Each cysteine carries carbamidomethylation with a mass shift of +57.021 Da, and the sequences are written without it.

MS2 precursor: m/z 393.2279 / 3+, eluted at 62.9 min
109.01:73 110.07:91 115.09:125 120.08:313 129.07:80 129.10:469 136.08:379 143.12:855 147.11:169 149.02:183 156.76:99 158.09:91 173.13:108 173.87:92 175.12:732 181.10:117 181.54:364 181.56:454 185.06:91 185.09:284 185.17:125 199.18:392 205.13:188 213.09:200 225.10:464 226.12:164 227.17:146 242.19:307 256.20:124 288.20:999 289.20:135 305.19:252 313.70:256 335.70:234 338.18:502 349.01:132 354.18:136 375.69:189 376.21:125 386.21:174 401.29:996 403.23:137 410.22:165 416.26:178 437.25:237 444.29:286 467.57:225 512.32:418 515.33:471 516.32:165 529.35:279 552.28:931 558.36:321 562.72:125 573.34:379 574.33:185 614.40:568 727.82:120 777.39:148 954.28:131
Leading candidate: SHLVDPQILR
Conf.: very strong
Modified residues: none
Mass error: +0.3 ppm
Share of listed intensity explained: 38%
Bond coverage: 8 of 9
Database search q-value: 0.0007
Protein: Inactive tyrosine-protein kinase PEAK1 (Peak1, Q69Z38)
Location: 1552-1561
Species: Mus musculus
Precursor neutral mass: 1176.662 Da
Order taken from the database: S1-H2
Identified fragments:
- 175.12: y1+ +R
- 288.20: y2+ +L
- 401.29: y3+ +I
- 529.35: y4+ +Q
- 313.70: y5++ +P
- 225.10: b2+ +SH
- 338.18: b3+ +L
- 437.25: b4+ +V
- 552.28: b5+ +D
- 777.39: b7+ +PQ
- 158.09: y1-NH3+
- 512.32: y4-NH3+
- 305.19: y5-NH3++
- 110.07: immonium H

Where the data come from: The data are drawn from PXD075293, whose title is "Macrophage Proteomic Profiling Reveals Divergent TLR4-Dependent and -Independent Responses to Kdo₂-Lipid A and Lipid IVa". The material is from Mus musculus. Conditions of this sample: strain: immortalized bone-marrow-derived macrophages (iBMDM); material: cells; genotype: wild type; treatment: Pam3CSK4 priming then transfected Kdo2-lipid A (double stimulation); time: 6 h priming then 24 h transfection. Proteolysis was carried out with trypsin. Mass spectrometer: LTQ Orbitrap Elite. Fragmentation method: HCD.